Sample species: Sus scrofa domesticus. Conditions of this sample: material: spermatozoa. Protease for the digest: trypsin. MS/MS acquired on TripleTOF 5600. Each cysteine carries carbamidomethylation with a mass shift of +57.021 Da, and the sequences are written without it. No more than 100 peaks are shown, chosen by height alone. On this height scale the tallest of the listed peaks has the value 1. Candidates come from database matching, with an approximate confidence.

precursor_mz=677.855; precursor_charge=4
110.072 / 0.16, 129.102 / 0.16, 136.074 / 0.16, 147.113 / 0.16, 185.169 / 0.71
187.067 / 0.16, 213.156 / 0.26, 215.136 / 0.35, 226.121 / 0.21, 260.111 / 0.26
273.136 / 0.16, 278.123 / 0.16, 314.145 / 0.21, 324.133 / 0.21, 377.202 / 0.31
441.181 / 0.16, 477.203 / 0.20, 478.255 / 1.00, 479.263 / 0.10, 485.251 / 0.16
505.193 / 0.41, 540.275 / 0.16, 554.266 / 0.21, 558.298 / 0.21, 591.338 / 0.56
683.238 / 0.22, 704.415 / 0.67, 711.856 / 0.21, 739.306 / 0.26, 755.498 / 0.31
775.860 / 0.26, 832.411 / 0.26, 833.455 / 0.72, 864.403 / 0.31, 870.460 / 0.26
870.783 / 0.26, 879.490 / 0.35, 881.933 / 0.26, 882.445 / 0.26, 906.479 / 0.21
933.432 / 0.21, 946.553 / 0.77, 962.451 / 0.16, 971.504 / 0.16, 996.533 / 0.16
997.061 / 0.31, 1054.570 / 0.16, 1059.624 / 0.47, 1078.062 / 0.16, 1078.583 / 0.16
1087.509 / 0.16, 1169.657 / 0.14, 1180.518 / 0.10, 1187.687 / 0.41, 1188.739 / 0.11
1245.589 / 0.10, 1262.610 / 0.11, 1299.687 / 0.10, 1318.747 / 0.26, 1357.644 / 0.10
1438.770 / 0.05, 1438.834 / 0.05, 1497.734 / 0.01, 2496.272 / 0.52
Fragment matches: 147.113 = y1 +K, 377.202 = y3 +TE, 478.255 = y4 +T, 591.338 = y5 +I, 704.415 = y6 +I, 833.455 = y7 +E, 946.553 = y8 +L, 1059.624 = y9 +L, 1187.687 = y10 +Q, 1318.747 = y11 +M, 879.490 = y15²⁺, 996.533 = y17²⁺ +FS, 1078.062 = y18²⁺ +Y, 2496.272 = y21 +GM(+15.99)H, 870.460 = y22³⁺ +I, 213.156 = b2 +VI, 554.266 = b5 +GM(+15.99)H, 864.403 = b7 +YF, 1262.610 = b11, 881.933 = b15²⁺, 129.102 = y1-H2O, 1169.657 = y10-H2O, 933.432 = b8-H2O, 110.072 = imm H, 136.074 = imm Y, 479.263 = y4 iso1
Peptide call: VIGM(+15.99)HYFSPVDKMQLLEIITTEK - 99%
Molecular formula: C123H198N28O36S2; Share of listed intensity explained: 54%; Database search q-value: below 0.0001; Precursor neutral mass: 2707.391 Da; Residues the ladder does not order: G3-H5, P9-D11, T21-E22